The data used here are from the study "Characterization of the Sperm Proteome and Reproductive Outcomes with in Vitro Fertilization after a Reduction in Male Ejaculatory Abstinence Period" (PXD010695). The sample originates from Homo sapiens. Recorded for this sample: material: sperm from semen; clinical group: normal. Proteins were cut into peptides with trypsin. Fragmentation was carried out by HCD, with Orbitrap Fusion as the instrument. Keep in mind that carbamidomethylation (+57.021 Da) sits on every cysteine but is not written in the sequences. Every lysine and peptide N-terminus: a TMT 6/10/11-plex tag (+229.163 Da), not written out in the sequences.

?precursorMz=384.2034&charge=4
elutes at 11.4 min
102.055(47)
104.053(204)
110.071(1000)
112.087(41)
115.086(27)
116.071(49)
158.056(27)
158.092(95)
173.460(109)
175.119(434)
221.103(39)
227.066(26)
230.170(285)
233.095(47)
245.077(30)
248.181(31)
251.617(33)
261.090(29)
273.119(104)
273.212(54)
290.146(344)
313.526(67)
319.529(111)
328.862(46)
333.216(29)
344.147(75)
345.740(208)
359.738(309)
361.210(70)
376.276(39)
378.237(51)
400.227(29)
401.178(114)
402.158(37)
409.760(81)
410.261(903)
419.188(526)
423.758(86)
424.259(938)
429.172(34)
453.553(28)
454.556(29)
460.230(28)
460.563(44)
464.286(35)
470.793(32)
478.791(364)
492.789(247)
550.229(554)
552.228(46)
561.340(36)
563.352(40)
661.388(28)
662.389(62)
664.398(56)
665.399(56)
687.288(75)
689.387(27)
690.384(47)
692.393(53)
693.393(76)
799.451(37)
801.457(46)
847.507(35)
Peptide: MKEHMEDR (prob. 0.99)
Mods: only the fixed ones; Formula: C58[13C]8H110N16[15N]2O19S2; Theoretical neutral mass: 1532.7845 Da; Precursor error: -0.0 ppm; Bond coverage: 7 of 7; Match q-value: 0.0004; Protein: Cilia- and flagella-associated protein 206 (CFAP206, Q8IYR0); Taxon: Homo sapiens; Observed mass: 1532.784 Da; Stretches of unproven order: none
Peak annotations:
m/z 102.06: E immonium
m/z 104.05: M immonium
m/z 110.07: H immonium
m/z 112.09: R-NH3 immonium
m/z 158.09: y1-NH3
m/z 175.12: y1
m/z 227.07: internal ED-H2O
m/z 230.17: intact tag
m/z 233.10: internal ME-CO
m/z 245.08: internal ED
m/z 261.09: internal ME
m/z 273.12: y2-NH3
m/z 290.15: y2
m/z 328.86: b4(3+)
m/z 333.22: a1
m/z 344.15: y5(2+)
m/z 359.74: b2(2+)
m/z 361.21: b1
m/z 401.18: y3-H2O
m/z 402.16: y3-NH3
m/z 419.19: y3
m/z 424.26: b3(2+)
m/z 492.79: b4(2+)
m/z 550.23: y4
m/z 687.29: y5
m/z 847.51: b3